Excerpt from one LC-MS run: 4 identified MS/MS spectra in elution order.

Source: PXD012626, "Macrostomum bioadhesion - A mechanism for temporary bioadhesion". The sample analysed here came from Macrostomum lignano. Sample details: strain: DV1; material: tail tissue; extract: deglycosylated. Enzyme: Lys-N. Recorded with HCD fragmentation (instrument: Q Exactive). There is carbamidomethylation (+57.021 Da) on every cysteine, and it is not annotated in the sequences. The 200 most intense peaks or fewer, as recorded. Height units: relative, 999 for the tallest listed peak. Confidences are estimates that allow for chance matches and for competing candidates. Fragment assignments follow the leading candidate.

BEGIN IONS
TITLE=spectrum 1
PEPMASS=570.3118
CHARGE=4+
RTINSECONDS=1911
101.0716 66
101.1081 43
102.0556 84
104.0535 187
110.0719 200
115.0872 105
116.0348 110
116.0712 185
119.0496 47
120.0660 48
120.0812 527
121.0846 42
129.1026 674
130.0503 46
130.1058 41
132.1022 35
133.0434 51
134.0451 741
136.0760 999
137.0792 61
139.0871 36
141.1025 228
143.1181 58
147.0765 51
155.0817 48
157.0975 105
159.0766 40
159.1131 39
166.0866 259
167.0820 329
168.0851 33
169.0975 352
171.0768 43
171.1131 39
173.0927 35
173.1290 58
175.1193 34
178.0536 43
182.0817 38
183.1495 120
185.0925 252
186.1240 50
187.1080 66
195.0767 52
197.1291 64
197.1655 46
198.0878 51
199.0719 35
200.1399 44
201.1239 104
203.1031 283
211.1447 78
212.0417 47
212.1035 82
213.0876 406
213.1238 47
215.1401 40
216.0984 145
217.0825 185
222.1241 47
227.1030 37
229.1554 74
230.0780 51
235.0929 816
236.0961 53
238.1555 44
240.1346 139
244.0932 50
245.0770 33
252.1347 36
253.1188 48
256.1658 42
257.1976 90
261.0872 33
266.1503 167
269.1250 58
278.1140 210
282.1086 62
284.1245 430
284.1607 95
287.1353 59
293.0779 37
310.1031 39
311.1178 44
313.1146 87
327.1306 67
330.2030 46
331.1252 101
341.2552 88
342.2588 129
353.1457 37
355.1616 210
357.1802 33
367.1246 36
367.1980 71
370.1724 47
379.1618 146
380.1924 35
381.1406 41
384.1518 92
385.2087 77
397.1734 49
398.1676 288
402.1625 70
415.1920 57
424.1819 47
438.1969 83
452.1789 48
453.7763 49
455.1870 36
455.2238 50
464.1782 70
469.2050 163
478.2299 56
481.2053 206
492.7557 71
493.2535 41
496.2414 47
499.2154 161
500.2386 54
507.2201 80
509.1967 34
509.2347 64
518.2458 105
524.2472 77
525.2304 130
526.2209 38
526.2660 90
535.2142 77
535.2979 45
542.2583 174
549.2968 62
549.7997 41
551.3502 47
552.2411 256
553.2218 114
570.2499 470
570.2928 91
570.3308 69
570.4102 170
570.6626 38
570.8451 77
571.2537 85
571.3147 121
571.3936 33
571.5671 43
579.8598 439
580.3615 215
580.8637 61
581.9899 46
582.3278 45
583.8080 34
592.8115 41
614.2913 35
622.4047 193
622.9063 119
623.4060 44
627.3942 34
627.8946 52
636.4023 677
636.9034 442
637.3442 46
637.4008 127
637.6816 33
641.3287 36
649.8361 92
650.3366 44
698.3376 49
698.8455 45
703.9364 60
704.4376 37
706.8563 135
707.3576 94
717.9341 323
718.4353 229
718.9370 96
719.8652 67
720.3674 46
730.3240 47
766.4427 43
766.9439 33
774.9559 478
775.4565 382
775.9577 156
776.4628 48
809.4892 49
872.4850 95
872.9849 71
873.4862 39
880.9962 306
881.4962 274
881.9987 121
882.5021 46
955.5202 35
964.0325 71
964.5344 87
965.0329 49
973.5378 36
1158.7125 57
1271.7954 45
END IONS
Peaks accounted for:
- a1, 101.1081
- y1-H2O, 116.0348
- immonium F, 120.0812
- immonium F M+1, 121.0846
- b2^2, 129.1026
- y1, 134.0451
- immonium Y, 136.0760
- immonium Y M+1, 137.0792
- int GI-CO, 143.1181
- int VG, 157.0975
- int VS-CO, 159.1131
- int PS-H2O, 167.0820
- int PS-H2O M+1, 168.0851
- int VS-H2O, 169.0975
- int GI, 171.1131
- int VT-CO, 173.1290
- int PS, 185.0925
- int KG, 186.1240
- int VS, 187.1080
- int VT, 201.1239
- int NP, 212.1035
- int PD, 213.0876
- y2-H2O, 217.0825
- y2, 235.0929
- y2 M+1, 236.0961
- b2, 257.1976
- int PSV-H2O, 266.1503
- int YN, 278.1140
- int PSV, 284.1607
- int NPD, 327.1306
- int PSVT, 385.2087
- int PDPS, 397.1734
- int NPDP, 424.1819
- int PDPSV, 496.2414
- y5-H2O, 500.2386
- y5, 518.2458
- b10^2, 551.3502
- b11^2, 579.8598
- b11^2 M+1, 580.3615
- b11^2 M+2, 580.8637
- b12-H2O^2, 627.3942
- b12-NH3^2, 627.8946
- b12^2, 636.4023
- b12^2 M+1, 636.9034
- b12^2 M+2, 637.4008
- b13^2, 717.9341
- b13^2 M+1, 718.4353
- b13^2 M+2, 718.9370
- y7, 730.3240
- b14-NH3^2, 766.4427
- b14-NH3^2 M+1, 766.9439
- b14^2, 774.9559
- b14^2 M+1, 775.4565
- b14^2 M+2, 775.9577
- b14^2 M+3, 776.4628
- b16-NH3^2, 872.4850
- b16-NH3^2 M+1, 872.9849
- b16-NH3^2 M+2, 873.4862
- b16^2, 880.9962
- b16^2 M+1, 881.4962
- b16^2 M+2, 881.9987
- b16^2 M+3, 882.5021
- b18-H2O^2, 964.0325
- b18-H2O^2 M+1, 964.5344
- b18-H2O^2 M+2, 965.0329
- b11, 1158.7125
- b12, 1271.7954
Best match: KKKGARFVSVGIYNPDPSVTD (prob. 0.90)
Modifications: none | Chemical formula: C102H164N28O31 | Theoretical neutral mass: 2277.2117 Da | Order not fixed by the main ion series: K3-V10, P15-D16, P17-V19

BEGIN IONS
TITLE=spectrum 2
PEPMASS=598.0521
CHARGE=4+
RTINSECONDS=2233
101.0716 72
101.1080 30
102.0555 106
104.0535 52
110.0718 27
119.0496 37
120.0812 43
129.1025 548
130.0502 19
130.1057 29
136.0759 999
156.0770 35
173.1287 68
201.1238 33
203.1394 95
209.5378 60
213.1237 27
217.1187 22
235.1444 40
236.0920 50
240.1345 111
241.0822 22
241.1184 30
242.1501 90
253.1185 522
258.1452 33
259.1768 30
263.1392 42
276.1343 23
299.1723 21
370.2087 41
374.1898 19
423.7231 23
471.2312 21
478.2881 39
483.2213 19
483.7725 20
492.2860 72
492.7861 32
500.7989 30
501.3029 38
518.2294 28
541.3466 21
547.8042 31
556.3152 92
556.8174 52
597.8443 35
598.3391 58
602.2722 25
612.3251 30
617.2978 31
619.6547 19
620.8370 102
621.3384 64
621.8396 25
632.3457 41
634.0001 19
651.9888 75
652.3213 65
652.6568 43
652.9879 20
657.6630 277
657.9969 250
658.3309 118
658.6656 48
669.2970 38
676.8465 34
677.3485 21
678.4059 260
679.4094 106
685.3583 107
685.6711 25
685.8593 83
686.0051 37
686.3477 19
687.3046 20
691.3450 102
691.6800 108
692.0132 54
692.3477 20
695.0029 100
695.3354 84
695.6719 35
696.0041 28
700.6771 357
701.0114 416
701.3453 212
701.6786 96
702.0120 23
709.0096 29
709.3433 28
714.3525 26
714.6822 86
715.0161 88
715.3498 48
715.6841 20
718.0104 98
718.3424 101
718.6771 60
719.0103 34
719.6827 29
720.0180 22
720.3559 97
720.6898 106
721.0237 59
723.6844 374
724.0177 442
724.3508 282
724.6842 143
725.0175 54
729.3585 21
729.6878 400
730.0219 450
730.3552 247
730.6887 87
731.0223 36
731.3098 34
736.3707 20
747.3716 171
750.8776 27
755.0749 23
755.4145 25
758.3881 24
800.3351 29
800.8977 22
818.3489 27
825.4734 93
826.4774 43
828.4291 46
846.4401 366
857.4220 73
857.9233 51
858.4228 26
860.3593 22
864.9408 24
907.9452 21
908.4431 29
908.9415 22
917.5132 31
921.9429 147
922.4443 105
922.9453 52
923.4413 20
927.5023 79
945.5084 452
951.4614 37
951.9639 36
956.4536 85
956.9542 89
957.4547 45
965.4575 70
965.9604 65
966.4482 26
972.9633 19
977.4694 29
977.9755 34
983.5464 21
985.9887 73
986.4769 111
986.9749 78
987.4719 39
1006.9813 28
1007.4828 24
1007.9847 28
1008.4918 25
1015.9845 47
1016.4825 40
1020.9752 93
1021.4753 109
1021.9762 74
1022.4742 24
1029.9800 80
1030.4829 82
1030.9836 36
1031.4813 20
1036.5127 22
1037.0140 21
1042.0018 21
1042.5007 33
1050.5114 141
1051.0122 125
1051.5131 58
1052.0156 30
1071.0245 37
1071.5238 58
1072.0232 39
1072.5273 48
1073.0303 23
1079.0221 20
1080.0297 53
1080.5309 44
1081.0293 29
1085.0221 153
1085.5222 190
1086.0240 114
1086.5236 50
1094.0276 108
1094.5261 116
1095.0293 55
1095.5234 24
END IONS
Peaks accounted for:
- immonium Q, 101.0716
- a1, 101.1080
- immonium E, 102.0555
- immonium M, 104.0535
- y2, 203.1394
- b2-H2O, 240.1345
- b2-NH3, 241.1184
- b2, 258.1452
- int ARQD, 471.2312
- b4-NH3, 483.2213
- b8-NH3^2, 483.7725
- b8^2, 492.2860
- b8^2 M+1, 492.7861
- b9-NH3^2, 547.8042
- b9^2, 556.3152
- b9^2 M+1, 556.8174
- b10-NH3^2, 612.3251
- b10^2, 620.8370
- b10^2 M+1, 621.3384
- b10^2 M+2, 621.8396
- b16^3, 657.6630
- b16^3 M+1, 657.9969
- b16^3 M+2, 658.3309
- b16^3 M+3, 658.6656
- b11-NH3^2, 676.8465
- b11-NH3^2 M+1, 677.3485
- b11^2, 685.3583
- b11^2 M+1, 685.8593
- b17^3, 700.6771
- b17^3 M+1, 701.0114
- b17^3 M+2, 701.3453
- b17^3 M+3, 701.6786
- b18^3, 729.6878
- b18^3 M+1, 730.0219
- b18^3 M+2, 730.3552
- b18^3 M+3, 730.6887
- b12^2, 750.8776
- b16-NH3^2, 977.4694
- b16-NH3^2 M+1, 977.9755
- b16^2, 985.9887
- b17-NH3^2, 1042.0018
- b17-NH3^2 M+1, 1042.5007
- b17^2, 1050.5114
- b17^2 M+1, 1051.0122
- b17^2 M+2, 1051.5131
- b17^2 M+3, 1052.0156
- b18-H2O^2, 1085.0221
- b18-H2O^2 M+1, 1085.5222
- b18-H2O^2 M+2, 1086.0240
- b18-H2O^2 M+3, 1086.5236
- b18^2, 1094.0276
- b18^2 M+1, 1094.5261
- b18^2 M+2, 1095.0293
- b18^2 M+3, 1095.5234
Best match: KENQIRTLQEEMARQDESIA (prob. 0.90)
Modifications: none | Chemical formula: C97H165N31O37S | Theoretical neutral mass: 2388.1703 Da | Order not fixed by the main ion series: K1-E2, N3-L8, A13-D16, I19-A20

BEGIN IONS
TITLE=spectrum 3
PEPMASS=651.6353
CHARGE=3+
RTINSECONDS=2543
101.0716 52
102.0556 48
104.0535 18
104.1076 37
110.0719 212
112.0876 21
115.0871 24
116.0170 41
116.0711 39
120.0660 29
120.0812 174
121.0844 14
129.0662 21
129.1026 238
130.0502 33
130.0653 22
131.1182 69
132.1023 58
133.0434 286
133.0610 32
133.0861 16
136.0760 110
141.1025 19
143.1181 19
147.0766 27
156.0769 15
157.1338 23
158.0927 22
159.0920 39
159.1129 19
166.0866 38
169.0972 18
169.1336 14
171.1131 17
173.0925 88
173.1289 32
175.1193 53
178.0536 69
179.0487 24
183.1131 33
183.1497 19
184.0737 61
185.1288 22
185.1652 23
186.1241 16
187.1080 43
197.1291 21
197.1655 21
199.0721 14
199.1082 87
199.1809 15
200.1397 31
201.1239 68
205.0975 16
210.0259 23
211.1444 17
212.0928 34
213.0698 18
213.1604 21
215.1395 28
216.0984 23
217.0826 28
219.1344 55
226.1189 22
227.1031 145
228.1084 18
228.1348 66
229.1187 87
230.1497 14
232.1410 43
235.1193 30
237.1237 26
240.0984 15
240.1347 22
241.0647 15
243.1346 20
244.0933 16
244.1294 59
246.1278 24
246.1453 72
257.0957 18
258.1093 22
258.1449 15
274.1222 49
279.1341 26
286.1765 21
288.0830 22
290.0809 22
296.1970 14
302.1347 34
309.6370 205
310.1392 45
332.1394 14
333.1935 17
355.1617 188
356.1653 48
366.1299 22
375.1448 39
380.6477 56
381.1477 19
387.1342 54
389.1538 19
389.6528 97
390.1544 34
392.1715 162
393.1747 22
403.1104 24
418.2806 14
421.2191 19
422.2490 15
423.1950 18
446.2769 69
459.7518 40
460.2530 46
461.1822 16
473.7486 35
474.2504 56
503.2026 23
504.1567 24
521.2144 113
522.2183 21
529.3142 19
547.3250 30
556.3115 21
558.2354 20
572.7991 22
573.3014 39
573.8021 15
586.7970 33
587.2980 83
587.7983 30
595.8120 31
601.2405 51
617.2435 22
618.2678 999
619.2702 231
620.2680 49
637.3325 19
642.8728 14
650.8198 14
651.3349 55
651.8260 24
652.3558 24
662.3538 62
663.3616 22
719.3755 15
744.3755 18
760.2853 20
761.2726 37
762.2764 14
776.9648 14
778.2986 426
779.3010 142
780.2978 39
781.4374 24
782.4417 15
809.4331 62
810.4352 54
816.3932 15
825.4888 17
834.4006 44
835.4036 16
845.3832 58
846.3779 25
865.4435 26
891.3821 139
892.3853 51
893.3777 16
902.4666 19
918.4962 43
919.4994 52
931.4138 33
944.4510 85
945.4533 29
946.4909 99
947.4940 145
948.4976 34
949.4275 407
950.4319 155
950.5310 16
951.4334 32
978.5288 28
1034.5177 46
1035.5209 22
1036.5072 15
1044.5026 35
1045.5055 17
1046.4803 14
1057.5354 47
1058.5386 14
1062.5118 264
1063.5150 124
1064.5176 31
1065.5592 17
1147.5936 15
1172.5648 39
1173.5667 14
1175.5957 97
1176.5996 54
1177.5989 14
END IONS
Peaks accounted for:
- immonium E, 102.0556
- immonium R-NH3, 112.0876
- immonium F, 120.0812
- immonium F M+1, 121.0844
- immonium C(cam), 133.0434
- y1-NH3, 158.0927
- b2-NH3, 169.0972
- y1, 175.1193
- b2, 186.1241
- int LT-H2O, 197.1291
- int TD-H2O, 199.0721
- int PE-CO, 199.1082
- int DI-CO, 201.1239
- int GF, 205.0975
- int LT, 215.1395
- int TD, 217.0826
- int PE, 227.1031
- int PE M+1, 228.1084
- int DI, 229.1187
- y2, 232.1410
- int LC-CO, 246.1278
- int LC, 274.1222
- int DGD, 288.0830
- int EC, 290.0809
- y5^2, 309.6370
- y5^2 M+1, 310.1392
- b3, 333.1935
- y3-NH3, 375.1448
- y6-H2O^2, 380.6477
- y6-H2O^2 M+1, 381.1477
- int CPE, 387.1342
- y6^2, 389.6528
- y6^2 M+1, 390.1544
- y3, 392.1715
- y3 M+1, 393.1747
- int DGDD, 403.1104
- a4, 418.2806
- b4, 446.2769
- y4-H2O, 503.2026
- y4, 521.2144
- y4 M+1, 522.2183
- b5-H2O, 529.3142
- b5, 547.3250
- y5-NH3, 601.2405
- y5, 618.2678
- y5 M+1, 619.2702
- y5 M+2, 620.2680
- b6, 662.3538
- b6 M+1, 663.3616
- b7, 719.3755
- y6-H2O, 760.2853
- y6-NH3, 761.2726
- y6-NH3 M+1, 762.2764
- y6, 778.2986
- y6 M+1, 779.3010
- y6 M+2, 780.2978
- b8-H2O, 816.3932
- b8, 834.4006
- b8 M+1, 835.4036
- y7, 891.3821
- y7 M+1, 892.3853
- b9-H2O, 931.4138
- b9, 949.4275
- b9 M+1, 950.4319
- b9 M+2, 951.4334
- a10, 1034.5177
- a10 M+1, 1035.5209
- b10-H2O, 1044.5026
- b10-H2O M+1, 1045.5055
- b10, 1062.5118
- b10 M+1, 1063.5150
- b10 M+2, 1064.5176
- a11, 1147.5936
- b11, 1175.5957
- b11 M+1, 1176.5996
- b11 M+2, 1177.5989
Best match: KGFLTDGDDILCPECGR (prob. 0.99)
Modifications: only the fixed ones | Chemical formula: C81H129N23O29S2 | Theoretical neutral mass: 1951.8768 Da | Order not fixed by the main ion series: K1-G2

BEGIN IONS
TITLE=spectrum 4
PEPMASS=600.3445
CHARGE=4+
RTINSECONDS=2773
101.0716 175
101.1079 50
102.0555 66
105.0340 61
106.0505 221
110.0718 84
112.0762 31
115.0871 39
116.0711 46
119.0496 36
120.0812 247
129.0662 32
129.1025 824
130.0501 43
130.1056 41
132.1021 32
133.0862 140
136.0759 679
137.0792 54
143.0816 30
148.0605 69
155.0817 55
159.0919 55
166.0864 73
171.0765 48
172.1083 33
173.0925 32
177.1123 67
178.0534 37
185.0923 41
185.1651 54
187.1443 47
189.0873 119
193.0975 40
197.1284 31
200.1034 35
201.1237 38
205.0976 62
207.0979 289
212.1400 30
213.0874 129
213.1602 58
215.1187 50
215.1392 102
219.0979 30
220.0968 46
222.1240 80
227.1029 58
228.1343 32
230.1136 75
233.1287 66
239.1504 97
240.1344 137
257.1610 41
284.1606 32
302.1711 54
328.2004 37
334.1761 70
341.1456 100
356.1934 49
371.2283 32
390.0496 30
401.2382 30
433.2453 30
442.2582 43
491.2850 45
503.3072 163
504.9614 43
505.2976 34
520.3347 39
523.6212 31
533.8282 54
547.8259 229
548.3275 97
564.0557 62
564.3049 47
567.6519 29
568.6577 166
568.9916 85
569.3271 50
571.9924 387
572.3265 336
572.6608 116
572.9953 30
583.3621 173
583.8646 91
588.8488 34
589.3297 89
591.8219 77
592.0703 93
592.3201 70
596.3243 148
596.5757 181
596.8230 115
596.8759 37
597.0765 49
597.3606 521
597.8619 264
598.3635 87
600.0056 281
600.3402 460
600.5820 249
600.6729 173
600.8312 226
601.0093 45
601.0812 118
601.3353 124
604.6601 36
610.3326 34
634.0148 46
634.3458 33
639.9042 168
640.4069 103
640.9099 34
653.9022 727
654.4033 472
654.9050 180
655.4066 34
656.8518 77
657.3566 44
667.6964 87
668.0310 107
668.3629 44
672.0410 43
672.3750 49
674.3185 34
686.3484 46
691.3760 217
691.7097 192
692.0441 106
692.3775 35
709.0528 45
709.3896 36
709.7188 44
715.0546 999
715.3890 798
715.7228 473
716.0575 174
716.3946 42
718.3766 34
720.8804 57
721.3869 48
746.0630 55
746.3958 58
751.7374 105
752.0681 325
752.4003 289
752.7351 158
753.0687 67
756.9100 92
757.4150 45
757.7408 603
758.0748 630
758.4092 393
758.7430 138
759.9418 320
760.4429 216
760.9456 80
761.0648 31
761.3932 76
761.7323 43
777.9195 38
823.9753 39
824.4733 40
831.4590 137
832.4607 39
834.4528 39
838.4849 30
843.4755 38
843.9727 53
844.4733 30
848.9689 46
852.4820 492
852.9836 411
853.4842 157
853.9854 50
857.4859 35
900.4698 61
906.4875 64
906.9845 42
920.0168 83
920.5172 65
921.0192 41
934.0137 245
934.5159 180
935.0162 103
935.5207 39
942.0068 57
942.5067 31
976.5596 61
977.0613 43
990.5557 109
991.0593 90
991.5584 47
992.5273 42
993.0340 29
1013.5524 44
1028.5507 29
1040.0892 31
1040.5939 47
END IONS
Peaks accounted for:
- immonium Q, 101.0716
- a1, 101.1079
- immonium E, 102.0555
- y1, 106.0505
- immonium Y, 136.0759
- immonium Y M+1, 137.0792
- y2-H2O, 189.0873
- y2, 207.0979
- y3-H2O, 302.1711
- int GYL, 334.1761
- int PDQ, 341.1456
- y4-H2O, 401.2382
- int GYLV, 433.2453
- b8^2, 491.2850
- b9^2, 547.8259
- b9^2 M+1, 548.3275
- b15^3, 568.6577
- b15^3 M+1, 568.9916
- b15^3 M+2, 569.3271
- b10-NH3^2, 588.8488
- b10^2, 597.3606
- b10^2 M+1, 597.8619
- b10^2 M+2, 598.3635
- precursor^4, 600.3402
- b11^2, 653.9022
- b11^2 M+1, 654.4033
- b11^2 M+2, 654.9050
- b11^2 M+3, 655.4066
- int PDQGYL, 674.3185
- b13^2, 759.9418
- b13^2 M+1, 760.4429
- b13^2 M+2, 760.9456
- b14^2, 823.9753
- b14^2 M+1, 824.4733
- b15-H2O^2, 843.4755
- b15-NH3^2, 843.9727
- b15-NH3^2 M+1, 844.4733
- b15^2, 852.4820
- b15^2 M+1, 852.9836
- b15^2 M+2, 853.4842
- b15^2 M+3, 853.9854
- b16^2, 934.0137
- b16^2 M+1, 934.5159
- b16^2 M+2, 935.0162
- b16^2 M+3, 935.5207
- b17^2, 990.5557
- b17^2 M+1, 991.0593
- b17^2 M+2, 991.5584
- b18^2, 1040.0892
- b18^2 M+1, 1040.5939
Best match: KNRRTPEVLVLPDQGYLVLTS (prob. 0.99)
Modifications: none | Chemical formula: C107H180N30O32 | Theoretical neutral mass: 2397.3380 Da | Order not fixed by the main ion series: K1-V8, P12-D13
Another precursor seems to contribute: KQAATADALARLRSDLETRLAE (4+, m/z 600.58): y1 148.0605, y2 219.0979, b2 257.1610, b3 328.2004, y5 589.3297, b7 686.3484, y6 718.3766, y7 831.4590